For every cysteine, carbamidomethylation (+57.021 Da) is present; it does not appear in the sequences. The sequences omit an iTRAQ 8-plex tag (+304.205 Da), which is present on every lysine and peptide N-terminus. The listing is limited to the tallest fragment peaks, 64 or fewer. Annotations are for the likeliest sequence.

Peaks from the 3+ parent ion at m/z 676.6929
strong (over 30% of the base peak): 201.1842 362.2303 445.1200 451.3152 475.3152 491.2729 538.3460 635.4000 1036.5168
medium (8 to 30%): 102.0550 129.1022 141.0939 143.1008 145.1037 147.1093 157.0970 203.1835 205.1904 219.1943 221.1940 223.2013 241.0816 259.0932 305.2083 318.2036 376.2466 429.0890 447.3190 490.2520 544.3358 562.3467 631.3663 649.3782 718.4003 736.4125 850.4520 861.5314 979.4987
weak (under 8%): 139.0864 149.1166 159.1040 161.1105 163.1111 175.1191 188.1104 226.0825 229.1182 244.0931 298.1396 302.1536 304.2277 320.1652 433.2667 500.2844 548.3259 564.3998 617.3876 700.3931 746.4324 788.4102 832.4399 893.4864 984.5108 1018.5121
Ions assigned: {"451.3152": "y(1)", "538.3460": "y(2)", "635.4000": "y(3)", "318.2036": "y(3)++", "893.4864": "y(5)", "362.2303": "b(1)", "475.3152": "b(2)", "562.3467": "b(3)", "649.3782": "b(4)", "736.4125": "b(5)", "850.4520": "b(6)", "979.4987": "b(7)", "1036.5168": "b(8)", "617.3876": "y(3)-H2O", "746.4324": "y(4)-H2O", "544.3358": "b(3)-H2O", "631.3663": "b(4)-H2O", "718.4003": "b(5)-H2O", "832.4399": "b(6)-H2O", "1018.5121": "b(8)-H2O", "447.3190": "a(2)", "129.1022": "int. GV-CO", "157.0970": "int. GV", "226.0825": "int. NE-H2O", "229.1182": "int. VE", "241.0816": "int. EE-H2O", "244.0931": "int. NE", "259.0932": "int. EE", "102.0550": "immonium E", "305.2083": "intact tag"}
Proposed peptides:
1. GISSSNEGVEEPSK | very high, 99%
Modified residues: only the fixed ones | Bond coverage: 12 of 13 | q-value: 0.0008

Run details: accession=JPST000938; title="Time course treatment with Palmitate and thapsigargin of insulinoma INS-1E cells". Sample organism: Rattus rattus. The sample: material: INS-1E insulinoma cells; strain: INS-1E. Enzyme used for proteolysis: trypsin. Spectra were acquired by HCD fragmentation; the instrument was LTQ Orbitrap Velos.